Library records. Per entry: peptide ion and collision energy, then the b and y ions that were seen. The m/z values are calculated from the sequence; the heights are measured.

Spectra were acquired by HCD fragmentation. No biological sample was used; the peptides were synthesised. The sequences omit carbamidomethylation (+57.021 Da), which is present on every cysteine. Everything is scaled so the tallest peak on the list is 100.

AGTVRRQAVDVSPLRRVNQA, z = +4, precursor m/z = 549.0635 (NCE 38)
129.066 = 4 [b2],
218.114 = 1 [y2],
230.114 = 3 [b3],
243.145 = 1 [b5++],
321.196 = 10 [b6++],
332.156 = 1 [y3],
352.197 = 2 [b10+++],
372.217 = 1 [y6++],
385.219 = 3 [b11+++],
385.225 = 3 [b7++],
414.230 = 1 [b12+++],
420.744 = 2 [b8++],
470.278 = 2 [b9++],
477.286 = 3 [y8++],
484.276 = 1 [b14+++],
485.283 = 2 [b5],
518.290 = 1 [y14+++],
520.802 = 8 [y9++],
527.791 = 100 [b10++],
536.309 = 5 [b15+++],
570.336 = 60 [y10++],
577.325 = 24 [b11++],
587.326 = 3 [y5],
588.343 = 3 [b16+++],
620.841 = 26 [b12++],
622.357 = 2 [y16+++],
627.849 = 18 [y11++],
641.384 = 2 [b6],
655.380 = 1 [y17+++],
659.380 = 10 [b18+++],
677.383 = 12 [y12++],
708.070 = 2 [y19+++],
712.902 = 8 [y13++],
725.910 = 1 [b14++],
776.931 = 4 [y14++]

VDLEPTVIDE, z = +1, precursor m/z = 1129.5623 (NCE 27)
215.103 = 1 [b2],
263.087 = 3 [y2],
328.187 = 9 [b3],
376.171 = 3 [y3],
457.229 = 21 [b4],
475.240 = 4 [y4],
554.282 = 2 [b5],
576.288 = 1 [y5],
655.330 = 24 [b6],
673.340 = 100 [y6],
754.398 = 37 [b7],
802.383 = 4 [y7],
867.482 = 15 [b8],
915.467 = 1 [y8],
982.509 = 3 [b9]

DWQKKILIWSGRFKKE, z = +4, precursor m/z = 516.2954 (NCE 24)
148.060 = 100 [y1],
302.114 = 16 [b2],
343.685 = 5 [b5++],
384.217 = 7 [y9+++],
400.227 = 19 [b6++],
421.912 = 5 [y10+++],
426.240 = 6 [y7++],
456.769 = 16 [b7++],
459.606 = 11 [y11+++],
502.305 = 17 [y12+++],
513.311 = 10 [b8++],
519.280 = 53 [y8++],
545.003 = 8 [y13+++],
575.822 = 59 [y9++],
587.689 = 32 [y14+++],
632.364 = 50 [y10++],
639.040 = 21 [b15+++],
686.362 = 9 [b5],
688.906 = 19 [y11++],
799.446 = 6 [b6]

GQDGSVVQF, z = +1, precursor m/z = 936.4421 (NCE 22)
186.087 = 1 [b2],
294.145 = 17 [y2],
301.114 = 4 [b3],
358.136 = 4 [b4],
393.213 = 22 [y3],
445.168 = 7 [b5],
492.282 = 12 [y4],
544.236 = 62 [b6],
579.314 = 3 [y5],
636.335 = 5 [y6],
643.305 = 100 [b7],
751.362 = 15 [y7],
771.363 = 80 [b8]

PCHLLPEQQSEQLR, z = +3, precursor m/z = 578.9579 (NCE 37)
175.119 = 61 [y1],
258.091 = 8 [b2],
288.203 = 23 [y2],
395.150 = 54 [b3],
416.262 = 27 [y3],
508.234 = 78 [b4],
545.304 = 25 [y4],
552.269 = 15 [b9++],
557.778 = 15 [y9++],
614.320 = 9 [y10++],
621.318 = 68 [b5],
632.336 = 100 [y5],
760.395 = 60 [y6],
888.453 = 27 [y7],
1017.496 = 13 [y8],
1114.549 = 10 [y9]

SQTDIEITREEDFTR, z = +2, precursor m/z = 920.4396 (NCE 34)
175.119 = 40 [y1],
216.098 = 47 [b2],
276.167 = 6 [y2],
317.146 = 9 [b3],
423.235 = 100 [y3],
432.173 = 21 [b4],
476.728 = 3 [y7++],
527.252 = 7 [y8++],
538.262 = 15 [y4],
545.257 = 5 [b5],
583.794 = 21 [y9++],
648.315 = 6 [y10++],
667.305 = 12 [y5],
674.299 = 5 [b6],
704.857 = 96 [y11++],
762.370 = 4 [y12++],
787.383 = 1 [b7],
796.347 = 11 [y6],
812.894 = 6 [y13++],
876.924 = 2 [y14++],
888.431 = 1 [b8],
1044.532 = 3 [b9],
1053.496 = 1 [y8],
1166.580 = 1 [y9],
1173.575 = 4 [b10],
1302.617 = 7 [b11],
1417.644 = 43 [b12],
1564.713 = 6 [b13],
1665.760 = 3 [b14]

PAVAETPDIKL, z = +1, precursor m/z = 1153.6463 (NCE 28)
169.097 = 4 [b2],
260.197 = 7 [y2],
268.166 = 13 [b3],
339.203 = 11 [b4],
373.281 = 11 [y3],
468.245 = 18 [b5],
488.308 = 2 [y4],
569.293 = 61 [b6],
585.361 = 100 [y5],
666.346 = 4 [b7],
686.408 = 40 [y6],
781.373 = 55 [b8],
815.451 = 14 [y7],
886.488 = 18 [y8],
894.457 = 64 [b9],
985.556 = 8 [y9],
1022.552 = 39 [b10],
1056.594 = 3 [y10]

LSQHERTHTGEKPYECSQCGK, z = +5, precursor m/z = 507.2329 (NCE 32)
147.113 = 24 [y1],
201.123 = 15 [b2],
204.134 = 32 [y2],
330.502 = 4 [b8+++],
364.165 = 81 [y3],
370.147 = 4 [y6++],
426.206 = 3 [b11+++],
466.241 = 4 [b4],
492.223 = 26 [y4],
495.249 = 17 [b8++],
564.726 = 20 [y9++],
579.255 = 100 [y5],
598.624 = 23 [b15+++],
628.774 = 5 [y10++],
638.805 = 16 [b11++],
646.625 = 10 [y16+++],
651.967 = 20 [b16+++],
680.978 = 23 [b17+++],
689.639 = 18 [y17+++],
721.806 = 19 [y12++],
735.325 = 55 [y18+++],
739.286 = 35 [y6],
772.329 = 20 [y13++],
868.329 = 14 [y7],
1031.392 = 7 [y8],
1128.445 = 17 [y9]

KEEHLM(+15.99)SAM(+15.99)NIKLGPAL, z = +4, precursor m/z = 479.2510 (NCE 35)
132.102 = 100 [y1],
203.139 = 11 [y2],
258.145 = 3 [b2],
262.627 = 2 [b4++],
300.192 = 4 [y3],
319.169 = 3 [b5++],
357.213 = 5 [y4],
387.187 = 3 [b3],
392.687 = 9 [b6++],
436.203 = 8 [b7++],
470.297 = 6 [y5],
471.721 = 17 [b8++],
524.246 = 16 [b4],
538.937 = 25 [b14+++],
545.239 = 15 [b9++],
598.392 = 14 [y6],
602.260 = 36 [b10++],
637.330 = 9 [b5],
658.802 = 16 [b11++],
784.366 = 5 [b6],
807.903 = 5 [b14++],
871.398 = 3 [b7],
942.435 = 4 [b8],
1203.513 = 3 [b10]

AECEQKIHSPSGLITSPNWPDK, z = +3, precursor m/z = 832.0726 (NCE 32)
147.113 = 27 [y1],
201.087 = 24 [b2],
262.140 = 13 [y2],
359.193 = 99 [y3],
542.248 = 14 [b9++],
545.272 = 17 [y4],
618.219 = 12 [b5],
706.364 = 13 [y13++],
719.343 = 19 [b13++],
756.367 = 68 [y6],
826.409 = 30 [b15++],
843.400 = 38 [y7],
859.398 = 14 [b7],
944.447 = 100 [y8],
1057.531 = 40 [y9],
1147.565 = 17 [y20++],
1411.722 = 16 [y13]

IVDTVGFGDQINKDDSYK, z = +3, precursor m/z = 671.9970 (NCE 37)
147.113 = 100 [y1],
199.108 = 13 [y3++],
213.160 = 85 [b2],
310.176 = 33 [y2],
314.135 = 8 [y5++],
328.187 = 27 [b3],
397.208 = 52 [y3],
429.234 = 15 [b4],
512.235 = 36 [y4],
627.262 = 36 [y5],
641.799 = 31 [y11++],
715.333 = 22 [y12++],
743.844 = 53 [y13++],
755.357 = 36 [y6],
793.378 = 20 [y14++],
869.400 = 81 [y7],
982.484 = 44 [y8],
1110.543 = 19 [y9],
1225.570 = 19 [y10],
1282.591 = 40 [y11],
1486.681 = 30 [y13]

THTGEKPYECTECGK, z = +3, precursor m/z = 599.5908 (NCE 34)
147.113 = 6 [y1],
204.134 = 10 [y2],
239.114 = 100 [b2],
340.162 = 10 [b3],
364.165 = 21 [y3],
376.190 = 4 [b7++],
493.208 = 5 [y4],
526.226 = 8 [b5],
572.226 = 16 [y9++],
594.255 = 32 [y5],
636.273 = 13 [y10++],
654.321 = 3 [b6],
729.305 = 13 [y12++],
754.286 = 18 [y6],
779.829 = 58 [y13++],
848.359 = 3 [y14++],
883.328 = 18 [y7],
1046.392 = 10 [y8],
1143.445 = 44 [y9]

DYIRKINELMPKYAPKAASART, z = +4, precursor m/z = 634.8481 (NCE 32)
120.066 = 5 [y1],
253.140 = 1 [y5++],
276.167 = 1 [y2],
279.098 = 15 [b2],
288.659 = 1 [y6++],
338.692 = 1 [b5++],
347.204 = 4 [y3],
352.706 = 7 [y7++],
388.556 = 1 [y11+++],
392.182 = 2 [b3],
395.235 = 6 [b6++],
401.233 = 41 [y8++],
420.907 = 19 [y12+++],
434.236 = 21 [y4],
436.751 = 10 [y9++],
452.256 = 4 [b7++],
464.587 = 4 [y13+++],
501.278 = 1 [b12+++],
505.273 = 39 [y5],
516.777 = 11 [b8++],
518.283 = 14 [y10++],
545.296 = 1 [y15+++],
548.283 = 5 [b4],
555.632 = 2 [b13+++],
573.319 = 16 [b9++],
576.310 = 67 [y6],
579.312 = 7 [b14+++],
582.330 = 15 [y11++],
583.310 = 5 [y16+++],
611.662 = 3 [b15+++],
621.005 = 1 [y17+++],
630.857 = 100 [y12++],
638.840 = 8 [b10++],
654.361 = 9 [b16+++],
663.703 = 1 [y18+++],
676.378 = 8 [b5],
678.040 = 6 [b17+++],
687.366 = 3 [b11++],
696.377 = 20 [y13++],
701.719 = 1 [b18+++],
704.405 = 12 [y7],
715.737 = 2 [y19+++],
751.413 = 3 [b12++],
752.919 = 5 [y14++],
753.432 = 9 [y20+++],
789.462 = 4 [b6],
801.458 = 28 [y8],
817.440 = 4 [y15++],
832.945 = 3 [b13++],
868.464 = 10 [b14++],
872.495 = 7 [y9],
874.462 = 3 [y16++],
903.505 = 2 [b7],
981.037 = 1 [b16++],
1032.547 = 4 [b8],
1035.558 = 6 [y10],
1145.631 = 1 [b9]